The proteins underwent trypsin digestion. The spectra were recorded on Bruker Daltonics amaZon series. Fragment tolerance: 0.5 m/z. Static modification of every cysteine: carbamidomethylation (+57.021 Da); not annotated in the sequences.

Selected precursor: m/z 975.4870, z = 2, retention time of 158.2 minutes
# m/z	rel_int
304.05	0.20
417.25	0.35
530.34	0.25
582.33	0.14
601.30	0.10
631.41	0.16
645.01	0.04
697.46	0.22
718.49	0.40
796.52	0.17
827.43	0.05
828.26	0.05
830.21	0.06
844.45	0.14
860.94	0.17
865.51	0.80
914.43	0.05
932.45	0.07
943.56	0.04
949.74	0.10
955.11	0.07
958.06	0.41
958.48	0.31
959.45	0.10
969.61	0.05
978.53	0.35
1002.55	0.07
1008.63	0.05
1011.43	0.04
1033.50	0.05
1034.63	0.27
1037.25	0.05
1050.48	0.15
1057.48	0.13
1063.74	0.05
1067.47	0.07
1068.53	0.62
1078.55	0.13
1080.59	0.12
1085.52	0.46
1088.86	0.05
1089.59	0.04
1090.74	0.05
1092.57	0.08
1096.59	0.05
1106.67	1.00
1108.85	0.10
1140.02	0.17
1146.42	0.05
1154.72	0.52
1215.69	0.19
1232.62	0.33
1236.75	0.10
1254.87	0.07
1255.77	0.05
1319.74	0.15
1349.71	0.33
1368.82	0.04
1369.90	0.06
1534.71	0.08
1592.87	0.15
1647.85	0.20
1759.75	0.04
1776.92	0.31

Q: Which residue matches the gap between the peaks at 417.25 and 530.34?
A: Spacing 113.09 -> leucine or isoleucine (L/I), residue mass 113.08.

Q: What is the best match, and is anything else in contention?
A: {"TEQELNEQIFSTLLER": "confident, 99%"}

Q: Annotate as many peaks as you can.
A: 1106.67 y9, 865.51 y7, 1068.53 b9-17, 1085.52 b9, 718.49 y6, 417.25 y3, 978.53 y8, 1232.62 b10, 1349.71 y11, 530.34 y4, 697.46 b6-18, 304.05 y2, 1215.69 b10-17, 860.94 y14^2+, 796.52 y13^2+, 631.41 y5, 1319.74 b11, 844.45 b7, 1057.48 a9, 601.30 b5, 1067.47 b9-18, 827.43 b7-17, 1089.59 y9-17